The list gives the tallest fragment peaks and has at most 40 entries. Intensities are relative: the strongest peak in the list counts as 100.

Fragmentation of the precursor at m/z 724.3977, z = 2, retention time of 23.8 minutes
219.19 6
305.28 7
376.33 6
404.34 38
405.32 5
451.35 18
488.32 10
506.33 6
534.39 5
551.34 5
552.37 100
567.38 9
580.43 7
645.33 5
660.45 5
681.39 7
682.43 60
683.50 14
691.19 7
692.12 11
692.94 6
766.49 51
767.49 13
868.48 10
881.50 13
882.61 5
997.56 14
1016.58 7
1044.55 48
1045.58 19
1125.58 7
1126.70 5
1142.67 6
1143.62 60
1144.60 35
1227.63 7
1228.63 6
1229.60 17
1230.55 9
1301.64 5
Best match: (+304.21)-VYDGEEK(+304.21) (confidence 0.98)
Molecular formula: C50[13C]14H102N14[15N]2O21 | Error: -0.5 ppm | Matched intensity: 49% | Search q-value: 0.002 | Precursor neutral mass: 1446.781 Da
Peak identities: 451.35 (y1), 580.43 (y2), 766.49 (y4), 881.50 (y5), 1044.55 (y6), 404.34 (b1), 567.38 (b2), 682.43 (b3), 868.48 (b5), 997.56 (b6), 376.33 (a1), 405.32 (b1 13C), 683.50 (b3 13C), 767.49 (y4 13C), 882.61 (y5 13C), 1045.58 (y6 13C)

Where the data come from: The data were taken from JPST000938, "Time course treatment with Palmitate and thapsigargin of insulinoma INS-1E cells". Sample organism: Rattus rattus. Sample details: material: INS-1E insulinoma cells; strain: INS-1E. The protease here was trypsin. Measured on LTQ Orbitrap Velos (CID). Fragment tolerance: 0.5 m/z.